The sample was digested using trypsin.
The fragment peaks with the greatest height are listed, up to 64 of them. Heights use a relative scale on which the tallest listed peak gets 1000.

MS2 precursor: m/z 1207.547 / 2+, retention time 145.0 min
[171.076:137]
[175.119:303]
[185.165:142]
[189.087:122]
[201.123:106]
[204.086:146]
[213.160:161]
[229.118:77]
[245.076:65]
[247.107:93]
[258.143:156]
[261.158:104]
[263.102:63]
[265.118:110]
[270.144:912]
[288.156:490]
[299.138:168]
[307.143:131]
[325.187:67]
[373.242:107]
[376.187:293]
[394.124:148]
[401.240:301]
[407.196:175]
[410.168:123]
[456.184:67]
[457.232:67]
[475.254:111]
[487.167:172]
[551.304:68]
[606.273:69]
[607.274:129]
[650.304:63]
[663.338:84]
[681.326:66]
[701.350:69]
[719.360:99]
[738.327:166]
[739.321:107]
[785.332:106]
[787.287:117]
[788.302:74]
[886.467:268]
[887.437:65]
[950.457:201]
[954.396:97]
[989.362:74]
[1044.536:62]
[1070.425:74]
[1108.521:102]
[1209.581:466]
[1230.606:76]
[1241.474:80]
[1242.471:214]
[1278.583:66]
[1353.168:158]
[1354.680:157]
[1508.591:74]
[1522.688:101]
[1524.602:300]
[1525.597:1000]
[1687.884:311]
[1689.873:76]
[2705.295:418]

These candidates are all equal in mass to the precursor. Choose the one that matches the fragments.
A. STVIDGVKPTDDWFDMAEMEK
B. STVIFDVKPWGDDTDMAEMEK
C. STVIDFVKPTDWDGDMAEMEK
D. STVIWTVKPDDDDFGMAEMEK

STVIFDVKPWGDDTDMAEMEK, labeled B. Number of matched b and y ions: 6 for A, 10 for B, 8 for C and 6 for D.

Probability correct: 99%
Explained peaks: b_2-18 = 171.076; b_2 = 189.087; y_2-18 = 258.143; b_3-18 = 270.144; b_3 = 288.156; a_4 = 373.242; int(IFD) = 376.187; b_4 = 401.240; y_3 = 407.196; int(VIFD) = 475.254; y_5 = 607.274; b_6 = 663.338; y_6 = 738.327; y_8 = 954.396; y_11 = 1241.474; y_13 = 1524.602